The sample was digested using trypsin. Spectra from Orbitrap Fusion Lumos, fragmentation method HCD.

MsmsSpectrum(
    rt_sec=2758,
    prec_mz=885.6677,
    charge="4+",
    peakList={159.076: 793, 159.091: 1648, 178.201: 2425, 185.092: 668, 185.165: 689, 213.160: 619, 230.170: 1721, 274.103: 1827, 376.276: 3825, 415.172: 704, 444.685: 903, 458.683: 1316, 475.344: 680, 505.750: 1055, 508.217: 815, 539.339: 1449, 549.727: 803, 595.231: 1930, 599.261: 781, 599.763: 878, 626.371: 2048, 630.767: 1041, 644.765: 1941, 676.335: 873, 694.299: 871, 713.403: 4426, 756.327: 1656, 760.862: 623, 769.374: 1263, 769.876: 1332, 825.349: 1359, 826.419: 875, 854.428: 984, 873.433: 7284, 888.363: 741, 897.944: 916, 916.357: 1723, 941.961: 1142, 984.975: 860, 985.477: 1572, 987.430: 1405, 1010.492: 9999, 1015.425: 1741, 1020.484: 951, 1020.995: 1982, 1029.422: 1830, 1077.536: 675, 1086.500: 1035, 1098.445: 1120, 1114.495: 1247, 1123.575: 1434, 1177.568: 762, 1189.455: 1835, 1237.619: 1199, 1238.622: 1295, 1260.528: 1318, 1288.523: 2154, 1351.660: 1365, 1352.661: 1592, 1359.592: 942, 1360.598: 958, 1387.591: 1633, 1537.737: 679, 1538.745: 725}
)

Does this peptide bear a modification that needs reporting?
Yes. Modification list: carbamidomethylation on C11, carbamidomethylation on C26 and a TMT 6/10/11-plex tag on K30.

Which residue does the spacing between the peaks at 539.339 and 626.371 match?
Subtraction gives 87.032, which matches the residue mass of serine (S) (87.032).

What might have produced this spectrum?
TGDPSGERNDC[+57.0215]VVLASSSGLWNNIHC[+57.0215]SSYK[+229.1629] (almost certain)

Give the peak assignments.
376.276: y1
539.339: y2
626.371: y3
713.403: y4
873.433: y5
1010.492: y6
505.750: y6++
1123.575: y7
1237.619: y8
1351.660: y9
676.335: y9++
1537.737: y10
769.374: y10++
854.428: y12++
897.944: y13++
984.975: y15++
159.076: b2
274.103: b3
1029.422: b10
1189.455: b11
595.231: b11++
1288.523: b12
644.765: b12++
1387.591: b13
694.299: b13++
760.862: y10-NH3++
1260.528: a12
1359.592: a13
185.092: int(PS)
185.165: int(VL-CO)
213.160: int(VL)
415.172: int(WNN)
159.091: Imm-W
230.170: whole tag
769.876: y10++ 13C
985.477: y15++ 13C
1238.622: y8 13C
1352.661: y9 13C
1360.598: a13 13C
1538.745: y10 13C

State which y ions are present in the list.
y1, y2, y3, y4, y5, y6, y7, y8, y9, y10, y12, y13 and y15.

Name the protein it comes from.
Macrophage mannose receptor 1 (Mrc1, Q61830), residues 1321 to 1350.

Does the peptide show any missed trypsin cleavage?
Cleavage was missed after R8, for a total of 1.